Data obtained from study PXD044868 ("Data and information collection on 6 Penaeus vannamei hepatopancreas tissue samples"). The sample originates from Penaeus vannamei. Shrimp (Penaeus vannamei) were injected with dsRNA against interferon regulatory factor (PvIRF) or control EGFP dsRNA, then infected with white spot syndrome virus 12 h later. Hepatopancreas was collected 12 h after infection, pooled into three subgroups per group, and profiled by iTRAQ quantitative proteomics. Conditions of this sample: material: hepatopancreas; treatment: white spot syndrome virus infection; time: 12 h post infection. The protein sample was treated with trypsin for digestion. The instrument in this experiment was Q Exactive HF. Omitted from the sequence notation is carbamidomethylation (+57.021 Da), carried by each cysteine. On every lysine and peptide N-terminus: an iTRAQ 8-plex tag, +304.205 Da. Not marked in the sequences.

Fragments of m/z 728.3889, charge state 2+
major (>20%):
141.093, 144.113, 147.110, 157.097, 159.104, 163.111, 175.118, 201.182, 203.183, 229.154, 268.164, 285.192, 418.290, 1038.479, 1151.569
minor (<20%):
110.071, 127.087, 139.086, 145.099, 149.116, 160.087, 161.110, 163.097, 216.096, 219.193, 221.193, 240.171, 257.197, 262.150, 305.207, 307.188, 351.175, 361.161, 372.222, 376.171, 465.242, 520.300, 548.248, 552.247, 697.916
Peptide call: IYNEQITDR - 25% / none of these - 75%
Ion assignments:
- 175.12: y1
- 418.29: b1
- 1038.48: y8